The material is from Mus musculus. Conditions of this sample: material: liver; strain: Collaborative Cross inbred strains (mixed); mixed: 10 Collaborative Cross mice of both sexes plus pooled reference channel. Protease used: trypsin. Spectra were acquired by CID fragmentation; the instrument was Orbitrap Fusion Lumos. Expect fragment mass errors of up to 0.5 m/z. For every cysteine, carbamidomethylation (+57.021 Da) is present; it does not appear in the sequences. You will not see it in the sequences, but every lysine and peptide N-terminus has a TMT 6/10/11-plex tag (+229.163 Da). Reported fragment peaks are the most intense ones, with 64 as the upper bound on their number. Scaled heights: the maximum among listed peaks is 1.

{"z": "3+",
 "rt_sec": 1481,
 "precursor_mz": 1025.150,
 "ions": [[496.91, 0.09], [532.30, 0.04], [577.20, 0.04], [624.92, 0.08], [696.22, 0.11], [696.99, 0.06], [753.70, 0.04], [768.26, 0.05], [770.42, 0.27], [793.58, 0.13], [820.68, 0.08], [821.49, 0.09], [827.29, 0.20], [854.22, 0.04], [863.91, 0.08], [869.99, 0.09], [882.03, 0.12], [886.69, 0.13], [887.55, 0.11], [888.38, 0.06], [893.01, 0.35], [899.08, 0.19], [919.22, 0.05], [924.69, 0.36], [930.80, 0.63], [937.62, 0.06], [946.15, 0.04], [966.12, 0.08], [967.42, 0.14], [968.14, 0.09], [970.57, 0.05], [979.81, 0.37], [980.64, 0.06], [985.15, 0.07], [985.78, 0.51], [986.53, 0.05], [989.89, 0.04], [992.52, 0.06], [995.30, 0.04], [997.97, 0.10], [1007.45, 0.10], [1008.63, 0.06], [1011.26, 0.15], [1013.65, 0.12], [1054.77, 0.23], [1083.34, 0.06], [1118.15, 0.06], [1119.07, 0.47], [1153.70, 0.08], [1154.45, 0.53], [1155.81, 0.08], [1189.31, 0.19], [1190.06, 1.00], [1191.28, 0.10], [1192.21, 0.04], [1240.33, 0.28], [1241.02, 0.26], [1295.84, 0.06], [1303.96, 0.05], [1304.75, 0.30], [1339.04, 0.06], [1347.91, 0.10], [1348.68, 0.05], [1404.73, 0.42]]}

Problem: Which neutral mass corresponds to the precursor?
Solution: Mass (neutral) 3072.428 Da, computed as (m/z − 1.00728) × 3.

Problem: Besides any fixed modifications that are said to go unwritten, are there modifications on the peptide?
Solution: Yes, oxidation on M2.

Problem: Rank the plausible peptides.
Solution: AM(+15.99)ANCQAAQGQYVHTGSSGAAATQSLFT (0.99)

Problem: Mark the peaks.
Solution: 696.22 [y(6)] | 992.52 [b(7)] | 496.91 [b(7)^2+] | 770.42 [b(12)^2+] | 967.42 [b(16)^2+] | 1011.26 [b(17)^2+] | 1054.77 [b(18)^2+] | 1154.45 [b(21)^2+] | 1240.33 [b(23)^2+] | 1347.91 [b(25)^2+] | 821.49 [y(8)-NH3]

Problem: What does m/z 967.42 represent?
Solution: m/z 967.42 represents b(16)^2+, namely the first 16 residues (AMANCQAAQGQYVHTG), charge 2+.